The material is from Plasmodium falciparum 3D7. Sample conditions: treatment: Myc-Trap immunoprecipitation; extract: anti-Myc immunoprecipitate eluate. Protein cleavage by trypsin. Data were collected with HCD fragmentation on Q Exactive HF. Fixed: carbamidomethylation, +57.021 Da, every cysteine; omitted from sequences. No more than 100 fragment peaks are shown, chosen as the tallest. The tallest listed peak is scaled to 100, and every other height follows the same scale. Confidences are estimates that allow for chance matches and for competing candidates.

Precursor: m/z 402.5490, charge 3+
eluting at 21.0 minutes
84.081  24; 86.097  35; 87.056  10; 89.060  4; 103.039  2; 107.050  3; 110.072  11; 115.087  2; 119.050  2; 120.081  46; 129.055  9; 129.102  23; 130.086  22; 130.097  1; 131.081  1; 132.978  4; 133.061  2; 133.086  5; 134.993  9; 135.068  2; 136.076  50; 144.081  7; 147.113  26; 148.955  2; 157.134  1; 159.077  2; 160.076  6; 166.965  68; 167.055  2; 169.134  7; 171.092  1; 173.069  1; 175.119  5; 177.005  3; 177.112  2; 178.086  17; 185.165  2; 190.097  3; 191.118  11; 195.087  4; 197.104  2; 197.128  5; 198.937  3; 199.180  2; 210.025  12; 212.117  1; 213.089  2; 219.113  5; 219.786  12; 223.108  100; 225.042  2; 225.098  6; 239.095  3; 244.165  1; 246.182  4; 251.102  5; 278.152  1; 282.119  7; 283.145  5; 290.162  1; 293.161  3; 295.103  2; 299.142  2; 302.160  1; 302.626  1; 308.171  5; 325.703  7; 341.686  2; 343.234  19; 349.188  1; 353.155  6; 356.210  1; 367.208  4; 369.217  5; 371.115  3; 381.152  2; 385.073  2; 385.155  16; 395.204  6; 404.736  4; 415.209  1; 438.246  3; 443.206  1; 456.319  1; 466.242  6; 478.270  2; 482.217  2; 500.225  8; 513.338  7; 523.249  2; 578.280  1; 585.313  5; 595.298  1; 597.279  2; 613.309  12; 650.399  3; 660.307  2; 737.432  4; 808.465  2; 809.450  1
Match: SYFASHGIPVK, very strong, 99%
Modifications: none
Calculated mass: 1204.6241 Da
Bond coverage: 9 of 10
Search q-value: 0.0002
Taxon: Plasmodium falciparum
Order not fixed by the main ion series: S1-Y2
Peaks accounted for: {"immonium K-NH3": 84.081, "immonium L/I": 86.097, "immonium H": 110.072, "immonium F": 120.081, "y1-H2O": 129.102, "y1-NH3": 130.086, "internal AS-CO": 131.081, "immonium Y": 136.076, "y1": 147.113, "internal AS": 159.077, "internal PV-CO": 169.134, "internal FA-CO": 191.118, "internal HG": 195.087, "internal SH-CO": 197.104, "internal PV": 197.128, "internal FA": 219.113, "a2": 223.108, "internal SH": 225.098, "y2": 246.182, "b2": 251.102, "internal SHG": 282.119, "internal HGI": 308.171, "y6(2+)": 325.703, "y3": 343.234, "internal ASHG": 353.155, "y7(2+)": 369.217, "internal SHGI": 395.204, "y8(2+)": 404.736, "internal FASH": 443.206, "y4": 456.319, "y9(2+)": 478.270, "y5": 513.338, "y6": 650.399, "y7": 737.432, "y8": 808.465}